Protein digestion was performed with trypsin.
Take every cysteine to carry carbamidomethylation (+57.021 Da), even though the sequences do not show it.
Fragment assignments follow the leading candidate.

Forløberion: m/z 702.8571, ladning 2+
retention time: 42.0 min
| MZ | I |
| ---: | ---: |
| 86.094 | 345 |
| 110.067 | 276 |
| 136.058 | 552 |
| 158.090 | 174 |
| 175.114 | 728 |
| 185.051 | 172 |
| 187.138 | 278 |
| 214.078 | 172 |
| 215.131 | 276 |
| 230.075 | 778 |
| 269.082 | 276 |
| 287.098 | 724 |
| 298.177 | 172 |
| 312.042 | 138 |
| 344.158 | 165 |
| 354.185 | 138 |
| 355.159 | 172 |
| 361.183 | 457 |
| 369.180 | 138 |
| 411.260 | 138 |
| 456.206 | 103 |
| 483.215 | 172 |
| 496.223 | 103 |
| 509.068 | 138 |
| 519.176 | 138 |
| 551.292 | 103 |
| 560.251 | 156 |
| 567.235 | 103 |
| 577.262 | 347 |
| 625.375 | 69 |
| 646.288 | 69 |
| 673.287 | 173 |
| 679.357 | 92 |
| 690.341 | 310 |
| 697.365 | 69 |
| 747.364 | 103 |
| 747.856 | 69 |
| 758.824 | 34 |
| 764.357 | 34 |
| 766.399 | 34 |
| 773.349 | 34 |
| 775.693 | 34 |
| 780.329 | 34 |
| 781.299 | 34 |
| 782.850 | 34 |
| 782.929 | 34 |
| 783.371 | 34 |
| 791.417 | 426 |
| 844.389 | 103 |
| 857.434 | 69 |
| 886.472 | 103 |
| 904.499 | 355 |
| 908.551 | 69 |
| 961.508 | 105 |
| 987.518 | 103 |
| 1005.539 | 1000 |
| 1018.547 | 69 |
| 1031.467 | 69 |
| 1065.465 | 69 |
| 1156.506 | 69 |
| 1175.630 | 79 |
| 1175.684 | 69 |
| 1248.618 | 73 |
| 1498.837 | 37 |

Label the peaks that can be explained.
175.114 y1 +R | 361.183 y3 +AD | 577.262 y5 +TD | 690.341 y6 +I | 791.417 y7 +T | 904.499 y8 +L | 1005.539 y9 +T | 1175.630 y11 +GI | 230.075 b2 +DN | 287.098 b3 +G | 158.090 y1-NH3 | 344.158 y3-NH3 | 560.251 y5-NH3 | 773.349 y7-H2O | 886.472 y8-H2O | 987.518 y9-H2O | 551.292 y10-NH3^2+ | 269.082 b3-H2O | 483.215 b5-H2O | 697.365 b7-H2O | 86.094 Imm-L/I

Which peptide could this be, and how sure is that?
DNGITLTITDADR
Certainty: very high

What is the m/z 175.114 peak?
The signal at m/z 175.114 is annotated y1: the last residue (R), charge 1+.

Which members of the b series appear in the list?
b2 and b3.